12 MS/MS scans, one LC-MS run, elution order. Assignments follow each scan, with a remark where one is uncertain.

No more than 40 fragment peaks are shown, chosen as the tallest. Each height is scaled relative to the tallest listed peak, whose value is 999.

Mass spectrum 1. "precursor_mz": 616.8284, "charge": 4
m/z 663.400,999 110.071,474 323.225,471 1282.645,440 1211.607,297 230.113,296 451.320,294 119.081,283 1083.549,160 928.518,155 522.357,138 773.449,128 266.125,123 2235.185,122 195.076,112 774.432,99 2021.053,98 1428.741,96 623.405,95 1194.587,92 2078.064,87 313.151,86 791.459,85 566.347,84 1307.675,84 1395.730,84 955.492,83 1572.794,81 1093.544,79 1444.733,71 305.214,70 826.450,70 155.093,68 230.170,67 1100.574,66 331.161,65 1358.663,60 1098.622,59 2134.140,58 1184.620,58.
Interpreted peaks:
451.320 y1
566.347 y2
663.400 y3
791.459 y4
928.518 y5
1098.622 y7
1428.741 y11
773.449 y4-H2O
774.432 y4-NH3
110.071 immonium H
305.214 tag ion
Putative peptide: (tmtpro)-TQTISNSGSAN(deam)GIHQPDK(tmtpro)
Reliability: moderate
Competing matches: (tmtpro)-TQTISN(deam)SGSANGIHQPDK(tmtpro), very low

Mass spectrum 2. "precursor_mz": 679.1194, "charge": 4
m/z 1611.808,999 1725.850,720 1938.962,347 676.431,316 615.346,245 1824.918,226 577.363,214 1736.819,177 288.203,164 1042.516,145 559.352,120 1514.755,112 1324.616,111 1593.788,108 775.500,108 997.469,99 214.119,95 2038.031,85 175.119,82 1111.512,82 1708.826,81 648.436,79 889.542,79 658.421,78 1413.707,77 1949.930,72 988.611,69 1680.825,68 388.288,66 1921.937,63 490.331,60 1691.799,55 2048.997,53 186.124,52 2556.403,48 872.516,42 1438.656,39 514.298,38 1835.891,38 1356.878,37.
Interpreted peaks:
175.119 y1
288.203 y2
514.298 y4
615.346 y5
1042.516 y9
1413.707 y12
1514.755 y13
1611.808 y14
1725.850 y15
1824.918 y16
1938.962 y17
2038.031 y18
490.331 b2
577.363 b3
676.431 b4
775.500 b5
889.542 b6
988.611 b7
1593.788 y14-H2O
1708.826 y15-NH3
1921.937 y17-NH3
559.352 b3-H2O
658.421 b4-H2O
872.516 b6-NH3
648.436 a4
186.124 internal-VN-CO
214.119 internal-VN
Putative peptide: (tmtpro)-KGSVVNVNPTNTRPQSDTPEIR
Reliability: high
Competing matches: K(tmtpro)GSVVNVNPTNTRPQSDTPEIR, very low
Modifications: a TMTpro tag on the N-terminus
Monoisotopic mass: 2712.4479 Da

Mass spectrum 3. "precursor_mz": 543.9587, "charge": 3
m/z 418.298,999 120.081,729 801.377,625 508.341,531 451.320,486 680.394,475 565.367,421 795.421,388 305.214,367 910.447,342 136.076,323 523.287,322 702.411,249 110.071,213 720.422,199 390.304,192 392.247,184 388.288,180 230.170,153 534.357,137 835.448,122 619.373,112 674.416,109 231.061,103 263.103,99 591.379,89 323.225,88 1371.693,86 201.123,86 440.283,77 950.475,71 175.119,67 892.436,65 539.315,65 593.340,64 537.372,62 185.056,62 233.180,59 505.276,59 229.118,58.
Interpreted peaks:
451.320 y1
508.341 y2
591.379 y3
720.422 y4
835.448 y5
950.475 y6
418.298 b1
565.367 b2
680.394 b3
795.421 b4
910.447 b5
702.411 y4-H2O
892.436 b5-H2O
390.304 a1
537.372 a2
231.061 internal-DD
263.103 internal-FD
120.081 immonium F
305.214 tag ion
Putative peptide: (tmtpro)-LFDDDET(-h2o)GK(tmtpro)
Reliability: moderate
Competing matches: (tmtpro)-LFDDDE(-h2o)TGK(tmtpro), very low

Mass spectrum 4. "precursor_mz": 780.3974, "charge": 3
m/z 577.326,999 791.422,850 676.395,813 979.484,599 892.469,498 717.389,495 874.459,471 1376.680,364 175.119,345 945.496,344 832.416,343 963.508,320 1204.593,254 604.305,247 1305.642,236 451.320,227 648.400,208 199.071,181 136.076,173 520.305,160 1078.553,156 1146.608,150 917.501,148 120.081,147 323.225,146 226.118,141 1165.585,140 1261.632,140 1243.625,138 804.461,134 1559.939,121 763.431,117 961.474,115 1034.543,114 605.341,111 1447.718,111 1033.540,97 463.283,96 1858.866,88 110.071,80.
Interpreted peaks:
175.119 y1
604.305 y5
717.389 y6
832.416 y7
979.484 y8
1078.553 y9
1165.585 y10
1305.642 y12
1376.680 y13
1447.718 y14
463.283 b2
520.305 b3
577.326 b4
676.395 b5
791.422 b6
892.469 b7
963.508 b8
1034.543 b9
1261.632 b12
961.474 y8-H2O
1204.593 y11-H2O
874.459 b7-H2O
945.496 b8-H2O
1243.625 b12-H2O
648.400 a5
763.431 a6
226.118 internal-AAT(-h2o)
120.081 immonium F
Putative peptide: (tmtpro)-GTGGVDTAAT(-h2o)GSVFDISNLDR
Reliability: low
Competing matches: (tmtpro)-GTGGVDTAATGS(-h2o)VFDISNLDR, very low

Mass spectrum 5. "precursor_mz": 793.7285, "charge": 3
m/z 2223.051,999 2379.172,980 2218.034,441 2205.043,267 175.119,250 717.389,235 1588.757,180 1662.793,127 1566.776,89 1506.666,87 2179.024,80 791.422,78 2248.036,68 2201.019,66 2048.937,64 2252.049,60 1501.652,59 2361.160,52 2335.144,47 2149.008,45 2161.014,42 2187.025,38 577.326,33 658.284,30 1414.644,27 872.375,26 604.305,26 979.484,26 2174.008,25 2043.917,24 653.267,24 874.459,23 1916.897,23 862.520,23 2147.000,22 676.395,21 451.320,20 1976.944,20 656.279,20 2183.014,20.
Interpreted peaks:
175.119 y1
604.305 y5
717.389 y6
979.484 y8
1566.776 y15
1916.897 y19
577.326 b4
676.395 b5
1662.793 b15
1976.944 b18
2205.043 b20
2379.172 precursor
Putative peptide: (tmtpro)-GTGGVDTAATGSVFDISNLDR with a sodium ion in place of a proton (+21.982 Da); the site is not settled
Reliability: low

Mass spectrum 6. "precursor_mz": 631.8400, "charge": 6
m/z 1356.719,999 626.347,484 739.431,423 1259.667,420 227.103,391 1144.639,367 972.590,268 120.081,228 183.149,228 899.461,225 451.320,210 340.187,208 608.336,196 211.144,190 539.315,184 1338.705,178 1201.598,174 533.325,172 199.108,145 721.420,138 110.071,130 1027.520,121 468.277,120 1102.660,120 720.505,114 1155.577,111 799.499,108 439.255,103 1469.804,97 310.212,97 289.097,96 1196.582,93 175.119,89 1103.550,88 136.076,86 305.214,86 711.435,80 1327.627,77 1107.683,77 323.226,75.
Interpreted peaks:
175.119 y1
720.505 y3
972.590 y5
1144.639 y7
1259.667 y8
1356.719 y9
1469.804 y10
468.277 b1
539.315 b2
626.347 b3
739.431 b4
899.461 b5
1027.520 b6
1155.577 b7
1327.627 b9
1338.705 y9-H2O
608.336 b3-H2O
721.420 b4-H2O
711.435 a4
183.149 internal-PI-CO
199.108 internal-EP-CO
211.144 internal-PI
227.103 internal-EP
289.097 internal-C(cam)Q
310.212 internal-IVP
340.187 internal-PEI
439.255 internal-PIVE
110.071 immonium H
136.076 immonium Y
305.214 tag ion
Putative peptide: (tmtpro)-YASIC(cam)QQN(deam)GIVPIVEPEILPDGDHDLK(tmtpro)R
Reliability: high
Modifications: a TMTpro tag on the N-terminus, carbamidomethylation on C5, deamidation on N8 and a TMTpro tag on K27
Monoisotopic mass: 3784.9955 Da

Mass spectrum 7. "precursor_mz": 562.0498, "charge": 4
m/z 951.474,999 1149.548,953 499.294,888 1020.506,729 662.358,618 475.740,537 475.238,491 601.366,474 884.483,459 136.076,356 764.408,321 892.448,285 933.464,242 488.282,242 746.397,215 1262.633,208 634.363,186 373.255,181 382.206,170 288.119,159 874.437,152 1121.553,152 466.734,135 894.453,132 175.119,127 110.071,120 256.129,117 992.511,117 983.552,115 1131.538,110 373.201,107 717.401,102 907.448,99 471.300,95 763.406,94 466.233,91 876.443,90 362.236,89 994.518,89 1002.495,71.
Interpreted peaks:
175.119 y1
373.255 y3
488.282 y4
601.366 y5
884.483 y8
983.552 y9
362.236 b1
499.294 b2
662.358 b3
763.406 b4
382.206 b4 2+
892.448 b5
475.238 b6 2+
1020.506 b7
1149.548 b8
1262.633 b9
933.464 y17-H2O 2+
373.201 b4-H2O 2+
874.437 b5-H2O
466.233 b6-H2O 2+
1002.495 b7-H2O
1131.538 b8-H2O
471.300 a2
634.363 a3
992.511 a7
1121.553 a8
288.119 internal-TEG
110.071 immonium H
136.076 immonium Y
475.740 b6 2+ M+1
Putative peptide: (tmtpro)-GHYTEGAELVDS(-h2o)VLDVVR
Reliability: low
Competing matches: (tmtpro)-GHYTEGAELVD(-h2o)SVLDVVR, very low

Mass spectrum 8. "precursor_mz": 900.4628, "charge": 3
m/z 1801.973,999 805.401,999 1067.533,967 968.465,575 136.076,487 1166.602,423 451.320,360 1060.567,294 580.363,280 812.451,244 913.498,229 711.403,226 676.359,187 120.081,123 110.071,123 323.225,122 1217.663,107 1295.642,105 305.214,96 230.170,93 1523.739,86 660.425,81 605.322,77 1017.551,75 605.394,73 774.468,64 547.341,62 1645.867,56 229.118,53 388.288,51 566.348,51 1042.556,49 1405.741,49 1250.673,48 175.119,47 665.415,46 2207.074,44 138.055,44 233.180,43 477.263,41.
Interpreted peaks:
451.320 y1
580.363 y2
711.403 y3
812.451 y4
913.498 y5
1060.567 y6
477.263 b2
605.322 b4
676.359 b5
805.401 b6
968.465 b7
1067.533 b8
1166.602 b9
1295.642 b10
1042.556 y6-H2O
229.118 internal-VE
120.081 immonium F
136.076 immonium Y
305.214 tag ion
Putative peptide: (tmtpro)-GDAGAEYVVESTGVFTTMEK(tmtpro)
Reliability: very high
Modifications: a TMTpro tag on the N-terminus and a TMTpro tag on K20
Monoisotopic mass: 2698.3657 Da
Peptide ends: one end was not made by the enzyme

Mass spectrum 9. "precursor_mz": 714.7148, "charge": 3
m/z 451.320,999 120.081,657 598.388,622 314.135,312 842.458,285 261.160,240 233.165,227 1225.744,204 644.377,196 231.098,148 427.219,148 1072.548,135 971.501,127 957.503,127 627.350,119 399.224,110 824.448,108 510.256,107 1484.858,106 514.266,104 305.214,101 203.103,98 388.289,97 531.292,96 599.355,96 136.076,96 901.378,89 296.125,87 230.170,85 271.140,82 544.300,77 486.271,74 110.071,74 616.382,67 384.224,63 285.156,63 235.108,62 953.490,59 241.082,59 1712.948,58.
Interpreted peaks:
451.320 y1
598.388 y2
842.458 y4
971.501 y5
1072.548 y6
261.160 b2
531.292 b5
644.377 b6
957.503 b9
824.448 y4-H2O
953.490 y5-H2O
514.266 b5-NH3
627.350 b6-NH3
233.165 a2
616.382 a6
203.103 internal-TE-CO
231.098 internal-TE
271.140 internal-VGN
285.156 internal-GNL
296.125 internal-PTD-H2O
314.135 internal-PTD
384.224 internal-VGNL
427.219 internal-LPTD
120.081 immonium F
305.214 tag ion
Putative peptide: LFVGNLPTDITEEDFK(tmtpro)
Reliability: very high
Modifications: a TMTpro tag on K16
Monoisotopic mass: 2141.1217 Da

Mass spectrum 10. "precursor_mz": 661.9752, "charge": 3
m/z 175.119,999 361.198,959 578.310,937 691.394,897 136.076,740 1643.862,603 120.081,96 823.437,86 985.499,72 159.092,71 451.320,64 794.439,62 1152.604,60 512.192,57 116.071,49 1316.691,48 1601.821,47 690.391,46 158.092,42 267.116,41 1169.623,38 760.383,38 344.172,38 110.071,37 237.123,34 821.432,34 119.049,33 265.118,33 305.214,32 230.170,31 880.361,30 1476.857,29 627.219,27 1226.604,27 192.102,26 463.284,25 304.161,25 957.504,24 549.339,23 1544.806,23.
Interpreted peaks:
175.119 y1
361.198 y2
512.192 y3
627.219 y4
463.284 b2
578.310 b3
691.394 b4
985.499 b6
158.092 y1-NH3
344.172 y2-NH3
880.361 y7-H2O
1226.604 b9-H2O
957.504 a6
237.123 internal-YT-CO
265.118 internal-YT
136.076 immonium Y
159.092 immonium W
305.214 tag ion
Putative peptide: (tmtpro)-GTDIMYTGTLDC(triox)WR
Reliability: high
Modifications: a TMTpro tag on the N-terminus and trioxidation on C12
Monoisotopic mass: 1982.9039 Da

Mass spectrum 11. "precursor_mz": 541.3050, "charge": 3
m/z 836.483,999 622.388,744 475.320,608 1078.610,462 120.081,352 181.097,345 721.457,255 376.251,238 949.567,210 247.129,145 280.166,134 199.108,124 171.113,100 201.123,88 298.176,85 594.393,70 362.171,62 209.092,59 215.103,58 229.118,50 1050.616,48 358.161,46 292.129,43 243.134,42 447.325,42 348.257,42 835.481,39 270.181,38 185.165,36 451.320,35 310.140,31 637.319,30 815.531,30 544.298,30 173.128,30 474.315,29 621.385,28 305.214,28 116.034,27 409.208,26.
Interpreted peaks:
247.129 y2
544.298 y5
376.251 b1
475.320 b2
622.388 b3
721.457 b4
836.483 b5
949.567 b6
1078.610 b7
116.034 y1-H2O
229.118 y2-H2O
348.257 a1
447.325 a2
594.393 a3
1050.616 a7
171.113 internal-PT-CO
173.128 internal-TV-CO
181.097 internal-PT-H2O
199.108 internal-PT
201.123 internal-TV
215.103 internal-VD
243.134 internal-LE
280.166 internal-PTV-H2O
298.176 internal-PTV
358.161 internal-DLE
362.171 internal-FVD
120.081 immonium F
305.214 tag ion
Putative peptide: (tmtpro)-AVFVDLEPTVID
Reliability: very high
Modifications: a TMTpro tag on the N-terminus
Monoisotopic mass: 1620.8935 Da
Peptide ends: one end was not made by the enzyme

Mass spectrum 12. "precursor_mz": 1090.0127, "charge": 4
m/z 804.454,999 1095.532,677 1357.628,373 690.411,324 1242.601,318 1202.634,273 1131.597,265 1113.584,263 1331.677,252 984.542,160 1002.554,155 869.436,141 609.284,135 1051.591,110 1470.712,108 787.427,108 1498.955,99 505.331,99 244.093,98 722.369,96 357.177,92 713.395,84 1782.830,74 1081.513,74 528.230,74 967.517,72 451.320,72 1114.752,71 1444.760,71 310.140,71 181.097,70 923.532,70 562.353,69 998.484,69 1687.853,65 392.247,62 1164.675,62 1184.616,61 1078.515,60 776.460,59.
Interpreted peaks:
609.284 y5
722.369 y6
869.436 y7
998.484 y8
1095.532 y9
1242.601 y10
1357.628 y11
1470.712 y12
1782.830 y16
392.247 b1
505.331 b2
562.353 b3
690.411 b4
804.454 b5
1002.554 b7
1131.597 b8
1202.634 b9
1331.677 b10
1444.760 b11
1687.853 b13
1078.515 y9-NH3
787.427 b5-NH3
984.542 b7-H2O
1113.584 b8-H2O
1184.616 b9-H2O
776.460 a5
244.093 internal-QD
357.177 internal-LQD
528.230 internal-PTEAE
Putative peptide: (tmtpro)-SLGQNPTEAELQDMINEVDADGN(-nh3)GTIDFPEFLTMMAR
Reliability: low
Competing matches: (tmtpro)-SLGQNPTEAELQDMIN(-nh3)EVDADGNGTIDFPEFLTMMAR, very low

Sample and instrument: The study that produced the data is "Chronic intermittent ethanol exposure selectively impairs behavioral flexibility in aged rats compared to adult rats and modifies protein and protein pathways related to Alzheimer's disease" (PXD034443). The sample was prepared from Rattus norvegicus. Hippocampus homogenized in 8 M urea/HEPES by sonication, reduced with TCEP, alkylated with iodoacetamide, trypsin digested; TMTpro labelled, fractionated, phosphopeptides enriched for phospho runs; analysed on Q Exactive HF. The sample was digested using trypsin. The experiment used Q Exactive HF as its mass spectrometer.